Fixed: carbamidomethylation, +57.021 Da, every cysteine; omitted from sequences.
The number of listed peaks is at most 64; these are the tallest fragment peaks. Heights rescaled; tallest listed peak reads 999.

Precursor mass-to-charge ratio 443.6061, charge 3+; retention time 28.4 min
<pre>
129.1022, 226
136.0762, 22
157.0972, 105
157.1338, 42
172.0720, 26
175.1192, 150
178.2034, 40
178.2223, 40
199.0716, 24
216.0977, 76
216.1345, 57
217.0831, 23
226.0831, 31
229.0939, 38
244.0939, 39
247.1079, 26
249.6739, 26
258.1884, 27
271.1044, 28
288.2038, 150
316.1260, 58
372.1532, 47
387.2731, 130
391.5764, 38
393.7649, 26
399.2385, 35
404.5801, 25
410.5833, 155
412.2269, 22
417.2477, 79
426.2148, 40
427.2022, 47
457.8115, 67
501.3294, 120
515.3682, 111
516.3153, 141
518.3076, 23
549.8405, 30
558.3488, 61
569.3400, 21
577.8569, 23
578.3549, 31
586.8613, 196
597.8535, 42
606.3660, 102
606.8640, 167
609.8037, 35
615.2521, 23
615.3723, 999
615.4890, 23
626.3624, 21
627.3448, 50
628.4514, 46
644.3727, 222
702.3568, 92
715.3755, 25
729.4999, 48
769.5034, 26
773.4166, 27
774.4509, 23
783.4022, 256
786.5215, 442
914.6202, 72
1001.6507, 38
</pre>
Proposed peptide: VGGNSKGTLKVLR (near certain)
Formula: C57H105N19O17
Calculated monoisotopic mass: 1327.7936 Da
Bonds covered: 12 of 12
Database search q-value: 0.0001
Precursor neutral mass: 1327.796 Da
Order not shown by the fragments: none
Peak assignments:
<pre>
129.1022, 226 [a2]
136.0762, 22 [unassigned]
157.0972, 105 [b2]
157.1338, 42 [unassigned]
172.0720, 26 [internal-GN]
175.1192, 150 [y1]
178.2034, 40 [unassigned]
178.2223, 40 [unassigned]
199.0716, 24 [unassigned]
216.0977, 76 [unassigned]
216.1345, 57 [internal-SK]
217.0831, 23 [unassigned]
226.0831, 31 [unassigned]
229.0939, 38 [internal-GGN]
244.0939, 39 [unassigned]
247.1079, 26 [unassigned]
249.6739, 26 [y4-NH3 2+]
258.1884, 27 [y4 2+]
271.1044, 28 [unassigned]
288.2038, 150 [y2]
316.1260, 58 [internal-GGNS]
372.1532, 47 [unassigned]
387.2731, 130 [y3]
391.5764, 38 [y11 3+]
393.7649, 26 [y7 2+]
399.2385, 35 [unassigned]
404.5801, 25 [unassigned]
410.5833, 155 [y12 3+]
412.2269, 22 [unassigned]
417.2477, 79 [unassigned]
426.2148, 40 [unassigned]
427.2022, 47 [unassigned]
457.8115, 67 [y8 2+]
501.3294, 120 [y9 2+]
515.3682, 111 [y4]
516.3153, 141 [unassigned]
518.3076, 23 [unassigned]
549.8405, 30 [y10-NH3 2+]
558.3488, 61 [y10 2+]
569.3400, 21 [b12-NH3 2+]
577.8569, 23 [unassigned]
578.3549, 31 [unassigned]
586.8613, 196 [y11 2+]
597.8535, 42 [unassigned]
606.3660, 102 [y12-H2O 2+]
606.8640, 167 [y12-NH3 2+]
609.8037, 35 [unassigned]
615.2521, 23 [unassigned]
615.3723, 999 [y12 2+]
615.4890, 23 [unassigned]
626.3624, 21 [unassigned]
627.3448, 50 [unassigned]
628.4514, 46 [y5]
644.3727, 222 [unassigned]
702.3568, 92 [unassigned]
715.3755, 25 [unassigned]
729.4999, 48 [y6]
769.5034, 26 [y7-NH3]
773.4166, 27 [unassigned]
774.4509, 23 [unassigned]
783.4022, 256 [unassigned]
786.5215, 442 [y7]
914.6202, 72 [y8]
1001.6507, 38 [y9]
</pre>

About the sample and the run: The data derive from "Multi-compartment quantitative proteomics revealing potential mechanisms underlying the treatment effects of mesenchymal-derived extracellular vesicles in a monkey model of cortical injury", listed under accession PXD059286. In terms of species, the sample is from Macaca mulatta. Aged female rhesus monkeys received a cortical injury to the hand area of primary motor cortex and were given intravenous vehicle (PBS) or mesenchymal stromal cell-derived extracellular vesicles; brain tissue, CSF and plasma proteomes were profiled over time. These runs are depleted plasma collected 14 days after injury, before the second infusion, from six monkeys. High Select depletion of abundant plasma proteins, detergent-cocktail extraction, precipitation and on-pellet trypsin digestion (SEPOD); nano-LC on 65 cm CSH C18 column, 180 min gradient, Orbitrap Fusion Lumos DDA, 240k MS1, HCD MS2 in Orbitrap. Sample conditions: material: depleted plasma; health: cortical injury of primary motor cortex; time: 14 days after injury (before second infusion). The proteins underwent trypsin digestion. Fragmentation: HCD; instrument: Orbitrap Fusion Lumos.